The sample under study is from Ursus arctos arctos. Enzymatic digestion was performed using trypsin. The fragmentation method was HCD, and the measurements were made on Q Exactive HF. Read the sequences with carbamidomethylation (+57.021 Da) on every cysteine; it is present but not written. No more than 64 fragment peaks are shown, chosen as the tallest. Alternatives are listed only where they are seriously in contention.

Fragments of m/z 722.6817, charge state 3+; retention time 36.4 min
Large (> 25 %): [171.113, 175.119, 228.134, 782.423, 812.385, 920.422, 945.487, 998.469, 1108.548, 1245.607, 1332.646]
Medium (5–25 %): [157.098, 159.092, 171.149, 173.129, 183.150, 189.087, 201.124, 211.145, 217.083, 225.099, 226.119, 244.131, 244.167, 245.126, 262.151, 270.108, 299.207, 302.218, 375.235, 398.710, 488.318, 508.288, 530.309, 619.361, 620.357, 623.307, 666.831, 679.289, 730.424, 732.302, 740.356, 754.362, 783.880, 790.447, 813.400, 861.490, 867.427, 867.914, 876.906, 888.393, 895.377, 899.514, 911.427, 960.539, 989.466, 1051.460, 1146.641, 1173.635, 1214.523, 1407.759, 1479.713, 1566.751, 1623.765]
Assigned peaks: 1108.548 (y8+) | 945.487 (y7+) | 920.422 (y15++) | 171.113 (b2+) | 998.469 (y17++) | 1245.607 (y9+) | 228.134 (b3+) | 1332.646 (y10+) | 782.423 (y6+) | 812.385 (y13++) | 175.119 (y1+) | 375.235 (y3+) | 619.361 (y5+) | 623.307 (y9++) | 1623.765 (y13+) | 488.318 (y4+) | 876.906 (y14++) | 1479.713 (y11+) | 740.356 (y11++) | 217.083 (internal SE) | 262.151 (y2+) | 225.099 (internal SH) | 173.129 (internal LS-CO) | 157.098 (internal VG) | 244.131 (internal GVS) | 989.466 (y17-H2O++) | 201.124 (internal LS) | 783.880 (y12++) | 189.087 (internal SE-CO) | 226.119 (internal GVS-H2O) | 1566.751 (y12+) | 245.126 (y2-NH3+)
First choice: AVGVSEGSFSHYYYMILSR, probability 0.99
Formula: C99H144N24O29S | Monoisotopic mass: 2165.0252 Da | Share of listed intensity explained: 75% | Observed mass: 2165.023 Da | Stretches of unproven order: A1-V2